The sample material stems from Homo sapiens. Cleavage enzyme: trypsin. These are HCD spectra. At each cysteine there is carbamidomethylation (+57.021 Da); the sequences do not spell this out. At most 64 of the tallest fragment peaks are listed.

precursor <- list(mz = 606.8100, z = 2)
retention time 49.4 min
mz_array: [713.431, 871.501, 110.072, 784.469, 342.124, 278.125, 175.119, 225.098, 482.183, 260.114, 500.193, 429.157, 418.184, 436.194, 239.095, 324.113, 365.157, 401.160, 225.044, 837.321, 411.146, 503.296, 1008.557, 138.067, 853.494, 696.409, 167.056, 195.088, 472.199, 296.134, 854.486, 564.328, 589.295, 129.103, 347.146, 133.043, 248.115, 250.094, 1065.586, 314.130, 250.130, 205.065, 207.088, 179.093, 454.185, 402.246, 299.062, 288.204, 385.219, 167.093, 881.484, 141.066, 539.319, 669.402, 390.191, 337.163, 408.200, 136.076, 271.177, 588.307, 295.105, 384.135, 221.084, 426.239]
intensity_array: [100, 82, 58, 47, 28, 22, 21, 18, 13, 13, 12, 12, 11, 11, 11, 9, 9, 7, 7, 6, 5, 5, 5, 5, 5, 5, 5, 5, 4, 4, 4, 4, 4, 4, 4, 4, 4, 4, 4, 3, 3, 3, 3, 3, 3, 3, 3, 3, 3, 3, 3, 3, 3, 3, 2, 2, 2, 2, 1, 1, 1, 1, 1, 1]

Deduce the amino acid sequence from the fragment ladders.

Precursor (2+) at m/z 606.8100: neutral mass 1211.605 Da.

y ions: C-terminus first, starting mass water plus a proton (19.018):
y1 175.119: +156.101 = R
y2 288.204: +113.085 = L/I
y3 402.246: +114.042 = N
y4 503.296: +101.050 = T
y6 713.431: +210.135 = a gap, perhaps L/I + P
y7 784.469: +71.038 = A
y8 871.501: +87.032 = S
y9 1008.557: +137.056 = H
y10 1065.586: +57.029 = G
Between the last y ion and the whole peptide (MH+): 147.03 = M(+15.99)

Take a proton (1.007) as the start and read the b series from the N-terminus:
b2 205.065: +204.058 = a gap, perhaps G + M(+15.99)
b3 342.124: +137.059 = H
b4 429.157: +87.033 = S
b5 500.193: +71.036 = A

These steps get as far as M[Oxidation]GHSA[210.135 Da]TNLR, leaving the gaps open. L = Leu or Ile.

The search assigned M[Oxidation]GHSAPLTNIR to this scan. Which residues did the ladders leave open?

PL weighs 210.137, for the gap of 210.135.
The whole peptide comes to 1211.608 Da, against 1211.605 measured.

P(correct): 99%
Marked peaks:
- y1, 175.12
- y2, 288.20
- y3, 402.25
- y4, 503.30
- y6, 713.43
- y7, 784.47
- y8, 871.50
- y9, 1008.56
- y10, 1065.59
- b2, 205.07
- b3, 342.12
- b4, 429.16
- b5, 500.19
- y2-NH3, 271.18
- y3-NH3, 385.22
- y6-NH3, 696.41
- y8-H2O, 853.49
- b2-CH4SO, 141.07
- b3-CH4SO, 278.13
- b3-H2O, 324.11
- b4-CH4SO, 365.16
- b4-H2O, 411.15
- b5-CH4SO, 436.19
- b5-H2O, 482.18
- a3, 314.13
- a4, 401.16
- a5, 472.20
- int(GH-CO), 167.09
- int(GH), 195.09
- int(HS-H2O), 207.09
- int(HS), 225.10
- int(HSA), 296.13
- int(PLTNI), 539.32
- imm(H), 110.07